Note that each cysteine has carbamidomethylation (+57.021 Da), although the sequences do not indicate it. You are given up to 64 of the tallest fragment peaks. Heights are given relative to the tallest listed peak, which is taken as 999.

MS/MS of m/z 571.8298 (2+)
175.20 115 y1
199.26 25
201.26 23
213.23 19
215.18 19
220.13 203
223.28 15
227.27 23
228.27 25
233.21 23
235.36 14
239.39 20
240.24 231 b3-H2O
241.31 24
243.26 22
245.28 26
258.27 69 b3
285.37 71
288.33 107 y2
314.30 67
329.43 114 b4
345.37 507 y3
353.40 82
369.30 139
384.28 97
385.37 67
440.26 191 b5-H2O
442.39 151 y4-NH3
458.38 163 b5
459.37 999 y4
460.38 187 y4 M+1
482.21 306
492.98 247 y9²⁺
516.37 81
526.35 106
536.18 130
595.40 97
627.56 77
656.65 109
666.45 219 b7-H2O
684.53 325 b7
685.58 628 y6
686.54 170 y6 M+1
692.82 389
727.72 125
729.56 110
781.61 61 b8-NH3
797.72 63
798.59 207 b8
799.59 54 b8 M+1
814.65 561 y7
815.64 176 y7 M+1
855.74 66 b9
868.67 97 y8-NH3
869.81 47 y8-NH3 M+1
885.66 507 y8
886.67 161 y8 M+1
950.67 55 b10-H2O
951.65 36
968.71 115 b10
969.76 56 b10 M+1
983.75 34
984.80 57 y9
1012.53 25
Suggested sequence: ASVAELINGLR (0.99)
PTMs: none
Chemical formula: C49H87N15O16
Monoisotopic mass: 1141.6455 Da
Precursor mass error: -0.4 ppm
Explained intensity: 71%
Backbone bonds with an ion: 8 of 10
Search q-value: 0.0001
Precursor neutral mass: 1141.645 Da
Order not shown by the fragments: A1-S2

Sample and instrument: The peptides result from digestion with trypsin. What were the spectra measured on? LTQ Orbitrap Velos. Low-resolution MS/MS; allow 0.5 m/z on fragment masses.